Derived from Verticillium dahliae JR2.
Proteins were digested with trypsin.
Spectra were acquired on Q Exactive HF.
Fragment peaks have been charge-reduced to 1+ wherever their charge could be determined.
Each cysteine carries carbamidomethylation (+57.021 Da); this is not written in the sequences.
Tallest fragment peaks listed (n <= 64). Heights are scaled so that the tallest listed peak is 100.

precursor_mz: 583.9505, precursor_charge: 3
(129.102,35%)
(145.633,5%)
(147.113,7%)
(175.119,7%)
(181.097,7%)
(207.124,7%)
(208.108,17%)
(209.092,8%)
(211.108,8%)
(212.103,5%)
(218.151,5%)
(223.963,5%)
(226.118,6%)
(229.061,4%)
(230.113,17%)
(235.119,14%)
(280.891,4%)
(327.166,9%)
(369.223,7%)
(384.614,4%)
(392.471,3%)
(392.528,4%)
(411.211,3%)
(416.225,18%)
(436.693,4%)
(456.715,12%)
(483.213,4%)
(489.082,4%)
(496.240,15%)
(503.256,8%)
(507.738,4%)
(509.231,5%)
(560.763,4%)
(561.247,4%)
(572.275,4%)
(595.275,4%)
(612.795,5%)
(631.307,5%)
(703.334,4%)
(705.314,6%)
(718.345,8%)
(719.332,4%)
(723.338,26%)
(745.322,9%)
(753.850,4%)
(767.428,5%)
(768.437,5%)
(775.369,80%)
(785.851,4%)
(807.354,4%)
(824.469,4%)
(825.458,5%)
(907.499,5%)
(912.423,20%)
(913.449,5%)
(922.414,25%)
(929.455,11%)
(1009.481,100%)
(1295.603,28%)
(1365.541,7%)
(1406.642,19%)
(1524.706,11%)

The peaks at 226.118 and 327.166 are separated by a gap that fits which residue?
They sit 101.048 apart, and that matches threonine (T) (residue mass 101.048).

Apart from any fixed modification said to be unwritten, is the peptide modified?
No.

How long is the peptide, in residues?
17 residues.

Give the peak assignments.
[(175.12, "y1 +R"), (416.23, "y4 +PSG"), (503.26, "y5 +S"), (631.31, "y6 +Q"), (718.35, "y7 +S"), (775.37, "y8 +G"), (912.42, "y9 +H"), (456.72, "y9²⁺"), (1009.48, "y10 +P"), (612.80, "y12²⁺ +SQ"), (1295.60, "y13 +A"), (1524.71, "y15 +TQ"), (226.12, "b2 +QP"), (327.17, "b3 +T"), (496.24, "y10-H2O²⁺"), (560.76, "y11-NH3²⁺"), (1406.64, "y14-NH3"), (703.33, "y14-H2O²⁺"), (753.85, "y15-H2O²⁺"), (208.11, "b2-H2O"), (209.09, "b2-NH3"), (509.23, "b5-NH3"), (595.28, "b6-H2O"), (723.34, "b7-H2O"), (507.74, "b10-H2O²⁺"), (207.12, "internal PH-CO"), (212.10, "internal TQ-H2O"), (230.11, "internal TQ"), (235.12, "internal PH")]

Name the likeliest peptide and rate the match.
QPTQASQPHGSQSPSGR, 0.90

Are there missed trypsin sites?
The peptide contains none.

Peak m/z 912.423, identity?
The signal at m/z 912.423 corresponds to y9, namely the last 9 residues (HGSQSPSGR), charge 1+.

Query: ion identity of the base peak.
That's y10 at m/z 1009.481, in other words the last 10 residues (PHGSQSPSGR), charge 1+.